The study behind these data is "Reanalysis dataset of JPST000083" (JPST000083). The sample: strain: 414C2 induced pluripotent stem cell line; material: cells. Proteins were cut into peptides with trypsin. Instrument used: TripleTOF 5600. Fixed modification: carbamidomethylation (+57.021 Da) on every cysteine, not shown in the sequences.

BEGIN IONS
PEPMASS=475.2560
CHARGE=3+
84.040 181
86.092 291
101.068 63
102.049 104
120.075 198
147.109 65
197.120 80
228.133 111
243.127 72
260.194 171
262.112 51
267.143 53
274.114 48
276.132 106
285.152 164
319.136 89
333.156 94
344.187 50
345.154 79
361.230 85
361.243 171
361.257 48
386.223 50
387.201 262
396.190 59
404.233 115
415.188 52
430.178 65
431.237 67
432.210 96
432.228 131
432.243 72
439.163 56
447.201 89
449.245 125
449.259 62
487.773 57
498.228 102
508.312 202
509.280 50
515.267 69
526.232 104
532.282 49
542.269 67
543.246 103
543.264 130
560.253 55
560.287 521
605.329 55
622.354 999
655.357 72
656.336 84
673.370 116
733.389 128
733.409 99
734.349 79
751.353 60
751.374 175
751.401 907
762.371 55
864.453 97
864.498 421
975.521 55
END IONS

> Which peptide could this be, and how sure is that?
#1 LNGFQLENFTLK [confident, 99%]

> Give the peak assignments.
| m/z | ion |
|---|---|
| 260.194 | y2 |
| 361.243 | y3 |
| 508.312 | y4 |
| 622.354 | y5 |
| 751.401 | y6 |
| 864.498 | y7 |
| 228.133 | b2 |
| 285.152 | b3 |
| 432.228 | b4 |
| 560.287 | b5 |
| 673.370 | b6 |
| 605.329 | y5-NH3 |
| 733.389 | y6-H2O |
| 975.521 | y8-NH3 |
| 487.773 | y8-H2O(2+) |
| 267.143 | b3-H2O |
| 542.269 | b5-H2O |
| 543.264 | b5-NH3 |
| 655.357 | b6-H2O |
| 656.336 | b6-NH3 |
| 276.132 | int(FQ) |
| 333.156 | int(GFQ) |
| 447.201 | int(NGFQ) |

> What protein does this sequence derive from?
Insulin-like growth factor 2 mRNA-binding protein 3 (IGF2BP3, O00425), residues 139 to 150.

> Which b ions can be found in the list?
b2, b3, b4, b5 and b6.

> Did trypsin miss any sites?
None present.